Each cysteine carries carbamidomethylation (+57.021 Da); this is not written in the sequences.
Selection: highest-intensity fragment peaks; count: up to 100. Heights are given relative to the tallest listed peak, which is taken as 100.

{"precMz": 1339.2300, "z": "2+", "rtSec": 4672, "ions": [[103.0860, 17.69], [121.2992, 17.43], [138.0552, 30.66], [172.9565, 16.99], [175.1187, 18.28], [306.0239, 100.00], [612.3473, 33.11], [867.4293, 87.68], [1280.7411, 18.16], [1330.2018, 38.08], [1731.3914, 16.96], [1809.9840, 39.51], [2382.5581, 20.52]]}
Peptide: INRIDIVTLLEGPIFDYGNISGTR picked at isotope +1
Estimated confidence: 60%
Explained peaks: 175.12 [y1] | 867.43 [y8] | 612.35 [b5] | 1280.74 [b11] | 1809.98 [b16] | 1330.20 [precursor-NH3++]

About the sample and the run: Sample organism: Homo sapiens. Experimental condition: run type: fraction series; material: kidney cortex biopsy, pooled; fraction: gel slice 06. The sample was digested using trypsin. Analysis was carried out on Q Exactive HF.